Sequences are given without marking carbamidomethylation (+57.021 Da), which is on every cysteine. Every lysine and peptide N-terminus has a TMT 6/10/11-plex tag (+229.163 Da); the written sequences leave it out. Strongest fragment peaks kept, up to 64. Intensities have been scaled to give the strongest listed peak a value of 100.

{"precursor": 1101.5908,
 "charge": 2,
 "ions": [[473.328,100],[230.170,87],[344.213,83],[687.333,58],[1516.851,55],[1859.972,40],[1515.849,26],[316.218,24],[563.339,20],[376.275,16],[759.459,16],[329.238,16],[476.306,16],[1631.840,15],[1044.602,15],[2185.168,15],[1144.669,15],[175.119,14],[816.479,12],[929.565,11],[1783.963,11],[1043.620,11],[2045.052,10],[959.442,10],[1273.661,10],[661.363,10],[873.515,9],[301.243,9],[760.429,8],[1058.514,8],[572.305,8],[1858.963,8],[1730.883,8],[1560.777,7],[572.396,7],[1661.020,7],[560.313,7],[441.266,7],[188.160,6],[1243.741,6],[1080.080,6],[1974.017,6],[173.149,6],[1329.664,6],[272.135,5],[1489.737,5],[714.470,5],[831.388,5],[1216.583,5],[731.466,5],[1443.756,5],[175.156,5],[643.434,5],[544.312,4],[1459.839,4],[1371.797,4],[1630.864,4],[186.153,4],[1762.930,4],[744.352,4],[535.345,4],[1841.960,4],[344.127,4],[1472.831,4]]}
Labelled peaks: 175.119 -> y1, 560.313 -> y5, 661.363 -> y6, 760.429 -> y7, 873.515 -> y8, 1043.620 -> y10, 1144.669 -> y11, 1243.741 -> y12, 1371.797 -> y13, 1515.849 -> y15, 1630.864 -> y16, 1858.963 -> y18, 344.213 -> b1, 441.266 -> b2, 572.305 -> b3, 687.333 -> b4, 744.352 -> b5, 831.388 -> b6, 959.442 -> b7, 1058.514 -> b8, 1216.583 -> b10, 1329.664 -> b11, 272.135 -> y2-NH3, 316.218 -> a1, 544.312 -> a3, 344.127 -> int PMD, 230.170 -> cleaved tag
Sequence: NPMDGSQVTGIIVTGTINR 0.99
Mods: only the fixed ones; Chemical formula: C90[13C]4H161N26[15N]O31S; Calculated mass: 2201.1677 Da; Error: -0.3 ppm; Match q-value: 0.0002; Order not fixed by the main ion series: G15-N18

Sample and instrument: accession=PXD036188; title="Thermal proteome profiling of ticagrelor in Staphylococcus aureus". The sample derives from Staphylococcus aureus. Sample conditions: tmt mix: ticagrelor doses and temperatures (2D thermal proteome profiling). Digestion enzyme: trypsin. The instrument in this experiment was Q Exactive.